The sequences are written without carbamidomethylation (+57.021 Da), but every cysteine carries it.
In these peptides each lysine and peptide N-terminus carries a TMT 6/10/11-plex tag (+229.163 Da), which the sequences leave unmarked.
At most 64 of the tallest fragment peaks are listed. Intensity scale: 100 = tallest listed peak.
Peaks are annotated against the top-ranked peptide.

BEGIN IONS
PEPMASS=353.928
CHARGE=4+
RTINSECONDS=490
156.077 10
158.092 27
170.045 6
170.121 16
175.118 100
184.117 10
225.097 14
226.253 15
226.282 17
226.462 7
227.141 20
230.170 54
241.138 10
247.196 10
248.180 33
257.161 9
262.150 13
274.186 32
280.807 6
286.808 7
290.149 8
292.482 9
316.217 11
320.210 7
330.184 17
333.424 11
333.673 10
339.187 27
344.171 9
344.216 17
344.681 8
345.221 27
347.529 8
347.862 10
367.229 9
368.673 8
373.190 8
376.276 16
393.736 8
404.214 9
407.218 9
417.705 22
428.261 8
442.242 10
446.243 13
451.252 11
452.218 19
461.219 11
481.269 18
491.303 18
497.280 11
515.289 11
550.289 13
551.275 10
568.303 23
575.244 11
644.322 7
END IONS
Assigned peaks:
175.118	y(1) +R
274.186	y(2) +V
345.221	y(3) +A
290.149	y(5) 2+ +SM[Oxidation]
344.216	b(1) +N
481.269	b(2) +H
241.138	b(2) 2+
568.303	b(3) +S
417.705	b(5) 2+ +HE
461.219	b(6) 2+ +S
158.092	y(1)-NH3
257.161	y(2)-NH3
428.261	y(4)-CH4SO
515.289	y(5)-CH4SO
550.289	b(3)-H2O
551.275	b(3)-NH3
452.218	b(6)-H2O 2+
316.217	a(1)
225.097	int. HS
230.170	tag ion
Rank 1: NHSHESM[Oxidation]AVR (almost certain)
Modified residues: oxidation on M7; Calculated monoisotopic mass: 1411.6829 Da; Bonds covered: 8 of 9; Protein match: Kinetochore-associated protein 1 (KNTC1, P50748); Position in protein: 1953-1962; Stretches of unproven order: H4-E5

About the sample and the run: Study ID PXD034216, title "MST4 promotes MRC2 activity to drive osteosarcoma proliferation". Source species: Homo sapiens. Sample conditions: strain: SaOS-2; material: osteosarcoma cells; tmt mix: MST4 overexpression and empty vector control, three replicates each. The digestion used trypsin. The mass spectrometer used was Orbitrap Fusion, with HCD as the fragmentation method.